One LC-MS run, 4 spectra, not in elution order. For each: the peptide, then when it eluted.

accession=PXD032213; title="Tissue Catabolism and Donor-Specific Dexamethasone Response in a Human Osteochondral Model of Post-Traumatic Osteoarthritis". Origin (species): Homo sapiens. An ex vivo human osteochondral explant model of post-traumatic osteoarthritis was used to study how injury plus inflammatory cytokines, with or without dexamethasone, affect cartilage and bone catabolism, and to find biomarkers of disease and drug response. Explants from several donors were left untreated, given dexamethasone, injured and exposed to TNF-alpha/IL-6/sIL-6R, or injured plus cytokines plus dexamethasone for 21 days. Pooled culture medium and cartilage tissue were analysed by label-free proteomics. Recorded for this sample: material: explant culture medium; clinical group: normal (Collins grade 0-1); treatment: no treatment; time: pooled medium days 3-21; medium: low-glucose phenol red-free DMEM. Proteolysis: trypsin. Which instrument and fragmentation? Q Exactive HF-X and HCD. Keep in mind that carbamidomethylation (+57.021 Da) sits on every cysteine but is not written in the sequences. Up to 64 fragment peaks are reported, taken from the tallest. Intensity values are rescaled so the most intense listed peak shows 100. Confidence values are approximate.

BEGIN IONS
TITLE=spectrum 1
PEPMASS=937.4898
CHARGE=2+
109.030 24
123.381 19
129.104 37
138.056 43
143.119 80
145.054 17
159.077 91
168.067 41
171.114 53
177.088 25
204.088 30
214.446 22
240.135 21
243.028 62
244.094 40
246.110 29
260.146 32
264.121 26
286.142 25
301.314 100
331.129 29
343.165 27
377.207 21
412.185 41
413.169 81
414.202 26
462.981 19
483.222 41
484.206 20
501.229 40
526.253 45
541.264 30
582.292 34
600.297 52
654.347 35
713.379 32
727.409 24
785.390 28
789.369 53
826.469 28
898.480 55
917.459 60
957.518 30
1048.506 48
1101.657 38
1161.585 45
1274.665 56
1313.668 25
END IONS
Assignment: AVDQSVLLMKPDAELSAS 99%
Annotated peaks: 143.119: a2; 159.077: y2-H2O; 171.114: b2; 177.088: y2; 244.094: int. DQ; 246.110: y3-H2O; 260.146: int. MK; 264.121: y3; 286.142: b3; 331.129: int. DQS; 343.165: int. VDQ; 377.207: y4; 413.169: int. PDAE; 414.202: b4; 483.222: b5-H2O; 484.206: b5-NH3; 501.229: b5; 526.253: int. PDAEL; 582.292: b6-H2O; 600.297: b6; 713.379: b7; 789.369: y8; 826.469: b8; 917.459: y9; 957.518: b9; 1048.506: y10; 1161.585: y11; 1274.665: y12
Retention time: 37.7 min

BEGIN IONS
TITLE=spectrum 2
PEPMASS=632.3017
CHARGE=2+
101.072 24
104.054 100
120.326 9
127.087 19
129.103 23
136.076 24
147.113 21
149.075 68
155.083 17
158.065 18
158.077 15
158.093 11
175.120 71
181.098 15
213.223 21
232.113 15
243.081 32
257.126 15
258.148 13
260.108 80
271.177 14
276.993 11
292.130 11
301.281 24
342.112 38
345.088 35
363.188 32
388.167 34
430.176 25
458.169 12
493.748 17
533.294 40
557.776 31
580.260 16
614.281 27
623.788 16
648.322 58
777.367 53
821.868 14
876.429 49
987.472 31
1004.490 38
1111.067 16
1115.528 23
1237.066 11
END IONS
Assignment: MQQVEN[Deamidated]GLSEK 99%
Annotated peaks: 101.072: immonium Q; 104.054: immonium M; 129.103: y1-H2O; 147.113: y1; 232.113: a2; 243.081: b2-NH3; 257.126: int. QQ; 258.148: y2-H2O; 260.108: b2; 363.188: y3; 388.167: b3; 493.748: y9-H2O 2+; 533.294: y5; 557.776: y10-H2O 2+; 623.788: parent-NH3 2+; 648.322: y6; 777.367: y7; 876.429: y8; 987.472: y9-NH3; 1004.490: y9; 1115.528: y10-NH3
Retention time: 15.7 min

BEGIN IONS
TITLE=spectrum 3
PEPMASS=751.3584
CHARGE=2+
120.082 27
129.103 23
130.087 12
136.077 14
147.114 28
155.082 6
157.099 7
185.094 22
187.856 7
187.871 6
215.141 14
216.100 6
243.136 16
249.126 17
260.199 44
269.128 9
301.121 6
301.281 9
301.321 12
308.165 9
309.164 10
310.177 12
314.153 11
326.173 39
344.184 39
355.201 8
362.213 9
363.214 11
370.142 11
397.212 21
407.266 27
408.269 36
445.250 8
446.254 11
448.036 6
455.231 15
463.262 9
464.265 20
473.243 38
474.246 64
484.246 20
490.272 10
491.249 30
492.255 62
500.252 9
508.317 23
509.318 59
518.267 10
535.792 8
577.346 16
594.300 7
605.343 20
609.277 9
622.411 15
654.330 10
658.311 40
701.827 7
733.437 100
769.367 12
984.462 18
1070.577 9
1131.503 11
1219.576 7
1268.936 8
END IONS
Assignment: VSPSFSQN[Deamidated]CLAYK 98%
Annotated peaks: 120.082: immonium F; 129.103: y1-H2O; 130.087: y1-NH3; 136.077: immonium Y; 147.114: y1; 310.177: y2; 490.272: a5; 500.252: b5-H2O; 518.267: b5; 654.330: y5; 658.311: y11 2+; 701.827: y12 2+; 769.367: y6; 984.462: y8; 1131.503: y9
Retention time: 27.0 min

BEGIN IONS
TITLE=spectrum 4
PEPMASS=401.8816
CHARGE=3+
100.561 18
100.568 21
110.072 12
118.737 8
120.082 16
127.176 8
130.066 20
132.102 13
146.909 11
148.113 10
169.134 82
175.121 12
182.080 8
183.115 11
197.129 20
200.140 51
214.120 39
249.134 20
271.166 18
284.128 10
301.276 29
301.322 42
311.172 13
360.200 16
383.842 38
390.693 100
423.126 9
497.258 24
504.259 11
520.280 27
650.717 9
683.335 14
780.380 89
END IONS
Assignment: PVNLPGEHGQR 99%
Annotated peaks: 110.072: immonium H; 169.134: a2; 175.121: y1; 197.129: b2; 214.120: int. VN; 249.134: y4 2+; 284.128: int. PGE; 311.172: b3; 360.200: y3; 390.693: y7 2+; 497.258: y4; 504.259: y9 2+; 683.335: y6; 780.380: y7
Retention time: 30.1 min